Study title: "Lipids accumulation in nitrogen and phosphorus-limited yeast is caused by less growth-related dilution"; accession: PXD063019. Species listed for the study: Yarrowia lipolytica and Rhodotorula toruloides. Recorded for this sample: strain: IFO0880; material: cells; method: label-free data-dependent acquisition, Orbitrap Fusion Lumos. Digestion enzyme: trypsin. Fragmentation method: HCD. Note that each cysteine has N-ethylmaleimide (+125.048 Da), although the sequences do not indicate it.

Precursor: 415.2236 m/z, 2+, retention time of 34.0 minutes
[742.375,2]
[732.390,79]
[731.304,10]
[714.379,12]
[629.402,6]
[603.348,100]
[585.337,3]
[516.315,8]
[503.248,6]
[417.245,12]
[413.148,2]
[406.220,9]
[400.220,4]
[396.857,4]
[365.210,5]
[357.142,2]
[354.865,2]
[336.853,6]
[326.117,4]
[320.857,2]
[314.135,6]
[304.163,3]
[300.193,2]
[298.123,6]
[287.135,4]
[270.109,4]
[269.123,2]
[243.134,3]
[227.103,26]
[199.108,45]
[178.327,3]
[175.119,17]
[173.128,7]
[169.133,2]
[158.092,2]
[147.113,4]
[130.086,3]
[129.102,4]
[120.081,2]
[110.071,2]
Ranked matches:
- PESVLER	secure
Precursor error: -1.8 ppm
Bonds covered: 6 of 6
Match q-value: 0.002
Cleavage: one end was not made by the enzyme
Order not shown by the fragments: none
What each peak is: 603.348 (y5), 732.390 (y6), 199.108 (a2), 227.103 (b2), 175.119 (y1), 417.245 (y3), 714.379 (y6-18), 406.220 (prec-18^2+), 516.315 (y4), 314.135 (b3), 287.135 (y2-17), 400.220 (y3-17), 304.163 (y2), 243.134 (internal-LE), 585.337 (y5-18), 158.092 (y1-17), 300.193 (internal-SVL)